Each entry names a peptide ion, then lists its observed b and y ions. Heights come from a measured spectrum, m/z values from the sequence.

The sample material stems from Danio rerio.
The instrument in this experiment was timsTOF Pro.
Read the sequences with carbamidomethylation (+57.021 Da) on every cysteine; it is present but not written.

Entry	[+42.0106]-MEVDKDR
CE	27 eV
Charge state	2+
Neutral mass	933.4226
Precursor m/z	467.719
# mz rel_int label
290.146 24 y2
303.101 16 b2
402.169 11 b3
418.241 41 y3
533.268 100 y4
632.336 65 y5
760.318 2 b6
761.379 11 y6

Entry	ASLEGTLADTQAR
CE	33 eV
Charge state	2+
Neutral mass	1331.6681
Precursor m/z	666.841
# mz rel_int label
246.156 14 y2
272.160 31 b3
374.215 30 y3
401.203 31 b4
458.225 14 b5
475.262 60 y4
559.272 16 b6
590.289 100 y5
661.326 58 y6
672.356 9 b7
743.393 12 b8
774.410 11 y7
858.420 10 b9
875.458 33 y8
932.480 68 y9
1061.522 30 y10
1087.527 3 b11
1158.564 7 b12
1174.606 2 y11

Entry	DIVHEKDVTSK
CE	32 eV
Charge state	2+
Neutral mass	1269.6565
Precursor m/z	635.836
# mz rel_int label
229.118 66 b2
234.145 24 y2
328.187 10 b3
335.193 72 y3
434.261 66 y4
465.246 37 b4
549.288 25 y5
594.288 48 b5
677.383 100 y6
722.383 25 b6
806.425 43 y7
837.410 23 b7
936.479 56 b8
943.484 43 y8
1037.526 55 b9
1124.558 28 b10